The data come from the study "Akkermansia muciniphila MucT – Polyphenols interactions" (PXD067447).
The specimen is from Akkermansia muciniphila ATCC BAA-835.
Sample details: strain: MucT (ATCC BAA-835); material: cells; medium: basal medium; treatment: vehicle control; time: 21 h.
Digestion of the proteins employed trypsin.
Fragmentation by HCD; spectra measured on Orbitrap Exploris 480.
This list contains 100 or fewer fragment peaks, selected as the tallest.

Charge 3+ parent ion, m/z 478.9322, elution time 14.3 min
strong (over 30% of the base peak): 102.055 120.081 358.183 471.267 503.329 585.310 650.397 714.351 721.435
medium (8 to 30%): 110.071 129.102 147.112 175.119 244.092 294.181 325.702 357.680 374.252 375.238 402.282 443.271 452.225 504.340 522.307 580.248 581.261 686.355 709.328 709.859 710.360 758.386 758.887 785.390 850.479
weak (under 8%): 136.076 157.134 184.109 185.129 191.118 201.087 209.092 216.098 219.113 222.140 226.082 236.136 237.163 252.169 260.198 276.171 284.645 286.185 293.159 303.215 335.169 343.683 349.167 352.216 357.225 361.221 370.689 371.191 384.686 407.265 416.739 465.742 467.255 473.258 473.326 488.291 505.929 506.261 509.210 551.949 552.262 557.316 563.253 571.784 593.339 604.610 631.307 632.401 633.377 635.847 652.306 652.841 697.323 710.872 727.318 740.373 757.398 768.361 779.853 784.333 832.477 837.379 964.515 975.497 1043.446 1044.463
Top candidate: RGSGINEAFTVRK
Match probability: 99%
Modifications: none
Calculated mass: 1433.7739 Da
Precursor error: +0.6 ppm
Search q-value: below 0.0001
From protein: Large ribosomal subunit protein bL19 (rplS, B2UM93)
Position in protein: 50-62
Order taken from the database: R1-G4
Ions assigned: 102.055 = immonium E | 120.081 = immonium F | 129.102 = y1-H2O | 147.112 = y1 | 191.118 = AF-CO internal | 201.087 = EA internal | 216.098 = NE-CO internal | 219.113 = AF internal | 226.082 = NE-H2O internal | 236.136 = b5++ | 244.092 = NE internal | 252.169 = y4++ | 284.645 = b6-NH3++ | 286.185 = y2-NH3 | 293.159 = b6++ | 303.215 = y2 | 325.702 = y5++ | 349.167 = b7-NH3++ | 352.216 = y6-H2O++ | 357.225 = TVR internal | 357.680 = b7++ | 358.183 = b4 | 361.221 = y6++ | 384.686 = b8-NH3++ | 402.282 = y3 | 416.739 = y7-H2O++ | 443.271 = a5 | 471.267 = b5 | 473.258 = prec-NH3+++ | 503.329 = y4 | 557.316 = a6 | 585.310 = b6 | 633.377 = y5-NH3 | 650.397 = y5 | 686.355 = a7 | 697.323 = b7-NH3 | 714.351 = b7 | 721.435 = y6 | 757.398 = a8 | 768.361 = b8-NH3 | 785.390 = b8 | 850.479 = y7 | 964.515 = y8
Probable co-eluting peptide: HEQGGAFGAEGYGR, 3+, precursor 479.22. Ions: 175.119 = y1 | 452.225 = y4 | 509.210 = b5 | 580.248 = b6 | 652.306 = y6 | 709.328 = y7 | 727.318 = b7 | 784.333 = b8